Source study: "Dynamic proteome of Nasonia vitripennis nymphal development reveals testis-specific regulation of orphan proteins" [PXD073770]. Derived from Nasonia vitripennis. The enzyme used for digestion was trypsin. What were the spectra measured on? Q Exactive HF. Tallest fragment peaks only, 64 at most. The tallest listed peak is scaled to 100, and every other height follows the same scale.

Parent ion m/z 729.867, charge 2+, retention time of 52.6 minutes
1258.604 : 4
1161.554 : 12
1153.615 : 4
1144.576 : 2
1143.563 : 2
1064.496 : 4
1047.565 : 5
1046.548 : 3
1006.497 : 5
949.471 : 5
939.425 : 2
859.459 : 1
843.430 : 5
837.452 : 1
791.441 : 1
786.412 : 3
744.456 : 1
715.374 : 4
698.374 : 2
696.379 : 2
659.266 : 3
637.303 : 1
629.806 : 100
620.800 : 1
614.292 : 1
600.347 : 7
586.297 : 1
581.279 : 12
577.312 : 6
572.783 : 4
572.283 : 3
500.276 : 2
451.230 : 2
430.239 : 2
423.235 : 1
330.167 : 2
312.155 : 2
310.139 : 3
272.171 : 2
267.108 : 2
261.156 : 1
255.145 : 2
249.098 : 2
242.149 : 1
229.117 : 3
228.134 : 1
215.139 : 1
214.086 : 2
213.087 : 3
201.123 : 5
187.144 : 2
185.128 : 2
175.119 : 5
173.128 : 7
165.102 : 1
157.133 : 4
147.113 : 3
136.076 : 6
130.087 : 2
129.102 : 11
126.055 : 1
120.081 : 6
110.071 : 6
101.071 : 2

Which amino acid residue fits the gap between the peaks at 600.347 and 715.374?
The residue matching the gap of 115.027 is aspartate (D), residue mass 115.027.

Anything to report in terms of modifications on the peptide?
No modifications to list.

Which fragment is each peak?
175.119 [y1] | 272.171 [y2] | 430.239 [y4] | 600.347 [y6] | 715.374 [y7] | 786.412 [y8] | 949.471 [y9] | 1064.496 [y10] | 1161.554 [y11] | 581.279 [y11^2+] | 1258.604 [y12] | 629.806 [y12^2+] | 201.123 [b2] | 255.145 [y2-NH3] | 620.800 [y12-H2O^2+] | 173.128 [a2] | 213.087 [PD internal] | 310.139 [PPD internal] | 659.266 [PPDYAD internal] | 136.076 [imm(Y)]

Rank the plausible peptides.
SLPPDYADGISAPR
Assignment confidence: 0.99

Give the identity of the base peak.
m/z 629.806 is y12^2+: the last 12 residues (PPDYADGISAPR), charge 2+.